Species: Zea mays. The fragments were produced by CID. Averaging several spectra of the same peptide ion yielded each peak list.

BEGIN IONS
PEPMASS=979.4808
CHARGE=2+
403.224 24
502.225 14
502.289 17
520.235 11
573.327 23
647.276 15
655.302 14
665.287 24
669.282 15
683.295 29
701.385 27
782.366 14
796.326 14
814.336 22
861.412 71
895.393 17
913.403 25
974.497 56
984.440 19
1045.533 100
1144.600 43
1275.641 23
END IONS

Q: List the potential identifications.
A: {"LMSSTYMVALC[Carbamidomethyl]QAVDLR": "99%"}

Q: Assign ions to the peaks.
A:
* 403.224 = y_3
* 502.225 = b_5-H2O
* 502.289 = y_4
* 520.235 = b_5
* 573.327 = y_5
* 655.302 = a_6
* 665.287 = b_6-H2O
* 683.295 = b_6
* 701.385 = y_6
* 796.326 = b_7-H2O
* 814.336 = b_7
* 861.412 = y_7
* 895.393 = b_8-H2O
* 913.403 = b_8
* 974.497 = y_8
* 984.440 = b_9
* 1045.533 = y_9
* 1144.600 = y_10
* 1275.641 = y_11

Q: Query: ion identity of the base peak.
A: The identity of the m/z 1045.533 peak is y_9: the last 9 residues (ALCQAVDLR), charge 1+.

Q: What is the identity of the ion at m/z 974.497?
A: You are looking at y_8 at m/z 974.497, which corresponds to the last 8 residues (LCQAVDLR), charge 1+.

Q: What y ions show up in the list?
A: y3, y4, y5, y6, y7, y8, y9, y10 and y11.